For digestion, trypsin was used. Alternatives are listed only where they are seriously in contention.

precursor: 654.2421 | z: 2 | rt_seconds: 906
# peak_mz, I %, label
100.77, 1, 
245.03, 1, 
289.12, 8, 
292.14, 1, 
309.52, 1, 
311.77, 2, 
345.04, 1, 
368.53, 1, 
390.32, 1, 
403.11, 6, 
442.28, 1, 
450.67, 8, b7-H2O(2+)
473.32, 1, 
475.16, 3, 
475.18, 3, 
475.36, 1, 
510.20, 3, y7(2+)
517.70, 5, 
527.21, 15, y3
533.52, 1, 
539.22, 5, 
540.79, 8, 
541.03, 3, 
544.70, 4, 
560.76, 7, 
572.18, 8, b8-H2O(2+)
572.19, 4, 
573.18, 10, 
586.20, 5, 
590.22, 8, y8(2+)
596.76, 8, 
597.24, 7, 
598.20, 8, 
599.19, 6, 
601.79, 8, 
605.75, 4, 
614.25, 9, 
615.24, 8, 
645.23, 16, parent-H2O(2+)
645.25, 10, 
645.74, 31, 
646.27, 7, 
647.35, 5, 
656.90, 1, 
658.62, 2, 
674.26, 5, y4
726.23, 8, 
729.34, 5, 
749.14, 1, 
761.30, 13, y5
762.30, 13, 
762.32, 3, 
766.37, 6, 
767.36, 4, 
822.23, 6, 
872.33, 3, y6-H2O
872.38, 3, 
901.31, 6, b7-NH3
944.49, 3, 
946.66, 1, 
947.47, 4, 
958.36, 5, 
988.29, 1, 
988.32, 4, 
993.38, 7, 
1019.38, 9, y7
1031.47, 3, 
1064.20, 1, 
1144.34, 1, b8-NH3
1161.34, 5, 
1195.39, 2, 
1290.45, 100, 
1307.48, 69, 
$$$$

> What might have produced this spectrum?
#1 QC[Carbamidomethyl]EESFHY[Phospho]K | 99%

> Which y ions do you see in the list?
y3, y4, y5, y7 and y8.

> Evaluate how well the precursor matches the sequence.
m/z (calc) = 654.2418; error = +0.5 ppm.